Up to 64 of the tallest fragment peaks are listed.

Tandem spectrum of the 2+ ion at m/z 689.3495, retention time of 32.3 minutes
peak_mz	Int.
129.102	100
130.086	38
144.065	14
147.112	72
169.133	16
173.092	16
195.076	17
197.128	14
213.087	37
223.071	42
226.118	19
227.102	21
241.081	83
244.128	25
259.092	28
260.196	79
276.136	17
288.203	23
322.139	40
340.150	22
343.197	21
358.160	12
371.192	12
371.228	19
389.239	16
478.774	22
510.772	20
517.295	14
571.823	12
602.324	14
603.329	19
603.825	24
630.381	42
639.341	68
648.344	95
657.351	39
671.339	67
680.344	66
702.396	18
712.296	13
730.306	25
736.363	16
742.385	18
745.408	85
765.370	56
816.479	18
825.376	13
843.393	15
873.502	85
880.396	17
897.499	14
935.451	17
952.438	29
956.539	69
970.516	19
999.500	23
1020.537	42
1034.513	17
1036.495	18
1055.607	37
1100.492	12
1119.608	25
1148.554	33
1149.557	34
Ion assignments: {"y1-18": 129.10, "y1-17": 130.09, "a1": 144.07, "y1": 147.11, "b2-18": 241.08, "internal-KD": 244.13, "b2": 259.09, "y2": 260.20, "internal-M[+15.9949]K": 276.14, "b3-18": 340.15, "b3": 358.16, "internal-LQE": 371.19, "y3-18": 371.23, "y3": 389.24, "y8-64^2+": 478.77, "y8^2+": 510.77, "y4": 517.30, "y10-64^2+": 571.82, "y10^2+": 603.83, "y5": 630.38, "p-64^2+": 657.35, "p-18^2+": 680.34, "b6-18": 730.31, "y6": 745.41, "b7-18": 843.39, "y7": 873.50, "y8-64": 956.54, "y8": 1020.54, "y9-64": 1055.61, "b9-18": 1100.49, "y9": 1119.61}
Peptide: [+42.0106]-ESVM[+15.9949]KDLQELK
Certainty: 0.90
Modifications: acetylation on the N-terminus and oxidation on M4; Molecular formula: C58H100N14O22S; Calculated monoisotopic mass: 1376.6857 Da; Share of listed intensity explained: 56%; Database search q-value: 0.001; Neutral mass: 1376.684 Da; Order not shown by the fragments: none

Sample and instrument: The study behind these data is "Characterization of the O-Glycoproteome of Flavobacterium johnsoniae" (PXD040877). The sample is from Flavobacterium johnsoniae UW101. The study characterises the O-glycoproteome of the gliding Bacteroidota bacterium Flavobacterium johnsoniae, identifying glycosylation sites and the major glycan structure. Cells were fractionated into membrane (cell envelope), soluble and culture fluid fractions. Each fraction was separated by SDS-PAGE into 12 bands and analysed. Sample conditions: strain: UW101; extract: SDS-PAGE gel bands, trypsin digest. The sample was digested using trypsin. Acquisition instrument: Orbitrap Fusion Lumos.